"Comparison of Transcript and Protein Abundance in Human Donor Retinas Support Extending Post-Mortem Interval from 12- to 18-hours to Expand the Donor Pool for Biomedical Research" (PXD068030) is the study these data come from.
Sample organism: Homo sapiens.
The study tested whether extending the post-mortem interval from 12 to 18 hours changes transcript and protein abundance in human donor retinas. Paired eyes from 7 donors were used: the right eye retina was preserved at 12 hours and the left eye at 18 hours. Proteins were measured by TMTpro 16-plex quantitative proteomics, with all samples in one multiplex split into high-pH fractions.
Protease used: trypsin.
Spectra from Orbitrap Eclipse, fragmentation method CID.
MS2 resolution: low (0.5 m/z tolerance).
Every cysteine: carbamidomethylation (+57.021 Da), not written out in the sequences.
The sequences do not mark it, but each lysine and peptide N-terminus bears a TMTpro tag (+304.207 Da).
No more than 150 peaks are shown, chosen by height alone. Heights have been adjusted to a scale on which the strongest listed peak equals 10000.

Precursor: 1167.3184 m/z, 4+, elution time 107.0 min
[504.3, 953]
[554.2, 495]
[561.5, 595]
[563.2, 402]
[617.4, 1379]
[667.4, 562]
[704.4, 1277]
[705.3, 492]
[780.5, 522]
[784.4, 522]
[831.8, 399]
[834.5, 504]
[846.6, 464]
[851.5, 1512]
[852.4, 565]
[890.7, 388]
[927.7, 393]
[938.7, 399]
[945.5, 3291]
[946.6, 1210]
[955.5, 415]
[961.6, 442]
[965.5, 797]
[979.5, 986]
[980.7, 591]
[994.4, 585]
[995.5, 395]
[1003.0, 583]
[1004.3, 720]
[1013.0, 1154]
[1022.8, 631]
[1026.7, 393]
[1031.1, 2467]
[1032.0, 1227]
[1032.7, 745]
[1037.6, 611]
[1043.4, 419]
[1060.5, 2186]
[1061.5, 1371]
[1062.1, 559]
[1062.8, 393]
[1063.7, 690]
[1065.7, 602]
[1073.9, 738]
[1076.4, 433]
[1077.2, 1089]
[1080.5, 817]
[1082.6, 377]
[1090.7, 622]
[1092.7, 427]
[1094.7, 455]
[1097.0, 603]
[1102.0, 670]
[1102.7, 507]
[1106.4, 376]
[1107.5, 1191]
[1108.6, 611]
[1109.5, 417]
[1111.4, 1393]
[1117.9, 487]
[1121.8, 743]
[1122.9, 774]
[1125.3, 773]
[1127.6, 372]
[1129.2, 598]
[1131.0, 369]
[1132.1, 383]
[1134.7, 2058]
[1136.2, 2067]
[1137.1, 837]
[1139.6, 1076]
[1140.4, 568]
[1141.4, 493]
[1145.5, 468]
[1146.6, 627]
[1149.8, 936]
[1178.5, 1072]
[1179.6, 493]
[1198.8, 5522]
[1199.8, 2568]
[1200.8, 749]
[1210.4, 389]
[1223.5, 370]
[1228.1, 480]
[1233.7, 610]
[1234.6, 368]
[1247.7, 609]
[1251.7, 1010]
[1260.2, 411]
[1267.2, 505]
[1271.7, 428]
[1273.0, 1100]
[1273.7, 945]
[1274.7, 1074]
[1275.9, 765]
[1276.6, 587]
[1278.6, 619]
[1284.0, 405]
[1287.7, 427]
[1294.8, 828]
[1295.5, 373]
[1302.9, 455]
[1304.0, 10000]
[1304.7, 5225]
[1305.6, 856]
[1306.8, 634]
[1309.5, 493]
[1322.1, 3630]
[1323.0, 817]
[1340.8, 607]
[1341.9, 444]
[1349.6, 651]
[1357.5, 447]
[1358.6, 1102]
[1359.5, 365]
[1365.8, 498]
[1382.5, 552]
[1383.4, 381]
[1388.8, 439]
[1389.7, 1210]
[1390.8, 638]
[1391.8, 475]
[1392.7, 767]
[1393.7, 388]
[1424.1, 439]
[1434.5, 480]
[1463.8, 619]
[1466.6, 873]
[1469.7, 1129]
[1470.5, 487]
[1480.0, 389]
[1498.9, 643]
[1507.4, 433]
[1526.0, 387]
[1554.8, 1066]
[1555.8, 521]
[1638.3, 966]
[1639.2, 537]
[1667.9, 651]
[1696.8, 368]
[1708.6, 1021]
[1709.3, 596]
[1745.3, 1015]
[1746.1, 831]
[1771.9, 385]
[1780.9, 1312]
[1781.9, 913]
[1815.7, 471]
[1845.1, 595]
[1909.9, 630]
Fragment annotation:
mz,ion
504.3,y4
617.4,y5
704.4,y6
705.3,y6 13C
851.5,y7
852.4,y7 13C
979.5,y8
980.7,y8 13C
1031.1,y18^2
1037.6,b7
1077.2,b16^2
1107.5,y9
1108.6,y9 13C
1134.7,b17^2
1136.2,y20^2
1139.6,y29^3
1178.5,y10
1179.6,y10 13C
1198.8,b18^2
1251.7,b9
1294.8,b20-18^2
1304.0,b20^2
1322.1,y23-18^2
1392.7,y12
1393.7,y12 13C
1466.6,b23^2
1638.3,b26^2
1708.6,y29^2
1745.3,b28^2
First choice: EAAYNAITLPEEFHDFDQPLPDLDDIDVAQQFSLNQSR
Match confidence: confident
Precursor error: -0.6 ppm | From protein: Double-strand-break repair protein rad21 homolog (RAD21, O60216) | Species: Homo sapiens | Residues the ladder does not order: E1-I7, T8-L9, P10-F16, P19-L20, P21-L23, D24-I26, D27-V28, N35-R38